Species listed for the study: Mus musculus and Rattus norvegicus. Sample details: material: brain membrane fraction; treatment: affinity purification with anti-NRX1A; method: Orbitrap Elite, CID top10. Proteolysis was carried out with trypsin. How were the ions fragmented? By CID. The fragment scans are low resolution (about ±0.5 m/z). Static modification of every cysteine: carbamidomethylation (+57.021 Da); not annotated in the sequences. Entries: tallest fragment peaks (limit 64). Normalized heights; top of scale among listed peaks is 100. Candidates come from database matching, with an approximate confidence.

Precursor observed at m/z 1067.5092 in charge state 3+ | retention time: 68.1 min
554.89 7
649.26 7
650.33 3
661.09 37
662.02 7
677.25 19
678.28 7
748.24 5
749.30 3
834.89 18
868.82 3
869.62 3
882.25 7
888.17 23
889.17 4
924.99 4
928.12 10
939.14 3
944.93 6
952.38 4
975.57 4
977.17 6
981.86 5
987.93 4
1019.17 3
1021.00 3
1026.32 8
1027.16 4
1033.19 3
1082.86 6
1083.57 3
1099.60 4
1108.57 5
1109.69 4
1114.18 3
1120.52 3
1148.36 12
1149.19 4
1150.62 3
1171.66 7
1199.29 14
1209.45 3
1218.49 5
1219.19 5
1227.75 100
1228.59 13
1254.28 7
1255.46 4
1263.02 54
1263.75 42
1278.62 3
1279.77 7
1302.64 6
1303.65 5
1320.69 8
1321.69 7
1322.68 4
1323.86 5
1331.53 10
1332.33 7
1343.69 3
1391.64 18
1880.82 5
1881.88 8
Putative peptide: [Gln->pyro-Glu]-QEEGLHAGTMLTTLTAQDPDRYMQQNIR (good)
Mods: cyclisation to pyroglutamate on the N-terminus; Formula: C134H214N40O47S2; Precursor mass error: +1.0 ppm; Share of listed intensity explained: 40%; Order taken from the database: Q1-L5, G8-T9, L14-D18, P19-D20, Y22-R28
Marked peaks: 554.89 is y8^2, 661.09 is y10^2, 677.25 is b6, 678.28 is b6+i, 748.24 is b7, 888.17 is y23^3 or b9-18, 924.99 is y15^2, 928.12 is b25-18^3 or b25-17^3, 952.38 is y7, 975.57 is y16^2, 1026.32 is y17^2, 1082.86 is y18^2, 1108.57 is y8, 1109.69 is y8+i, 1148.36 is y19^2, 1150.62 is b11, 1263.02 is y22^2, 1302.64 is y10-18, 1320.69 is y10, 1321.69 is y10+i, 1331.53 is y23^2, 1880.82 is b18